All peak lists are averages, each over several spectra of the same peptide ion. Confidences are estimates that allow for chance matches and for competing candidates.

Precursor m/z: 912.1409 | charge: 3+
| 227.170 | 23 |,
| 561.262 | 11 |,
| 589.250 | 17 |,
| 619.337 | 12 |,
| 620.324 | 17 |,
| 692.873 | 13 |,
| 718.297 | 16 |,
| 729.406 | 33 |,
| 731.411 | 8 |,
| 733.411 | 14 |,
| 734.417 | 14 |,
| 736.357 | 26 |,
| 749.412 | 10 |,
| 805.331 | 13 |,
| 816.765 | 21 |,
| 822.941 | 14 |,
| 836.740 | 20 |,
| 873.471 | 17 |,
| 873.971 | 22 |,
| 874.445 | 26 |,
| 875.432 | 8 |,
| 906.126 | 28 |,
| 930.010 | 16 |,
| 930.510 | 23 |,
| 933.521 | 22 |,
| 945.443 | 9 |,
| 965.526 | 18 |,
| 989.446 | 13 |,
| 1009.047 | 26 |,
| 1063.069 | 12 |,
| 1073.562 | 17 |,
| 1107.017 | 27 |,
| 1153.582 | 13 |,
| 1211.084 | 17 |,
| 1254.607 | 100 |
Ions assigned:
m/z 620.324: y6+
m/z 733.411: y7+
m/z 933.521: y9+
m/z 692.873: y13++
m/z 749.412: y14++
m/z 822.941: y15++
m/z 873.471: y16++
m/z 930.010: y17++
m/z 965.526: y18++
m/z 1009.047: y19++
m/z 1073.562: y20++
m/z 1153.582: y21++
m/z 1211.084: y22++
m/z 1254.607: y23++
m/z 836.740: y23+++
m/z 874.445: y24+++
m/z 227.170: b2+
m/z 589.250: b5+
m/z 718.297: b6+
m/z 805.331: b7+
m/z 989.446: b9+
m/z 561.262: a5+
m/z 906.126: precursor-H2O+++
m/z 873.971: y16++ iso1
m/z 930.510: y17++ iso1
Sequence: IISDC[Carbamidomethyl]ESALTFLNHSLSILSTSVAR [firm, 99%]
Formula: C118H196N32O40S
Theoretical neutral mass: 2733.4007 Da
Order not shown by the fragments: N13-L16, S17-I18, S20-R25

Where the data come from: Material from Zea mays was analysed. Fragment ions were generated by CID.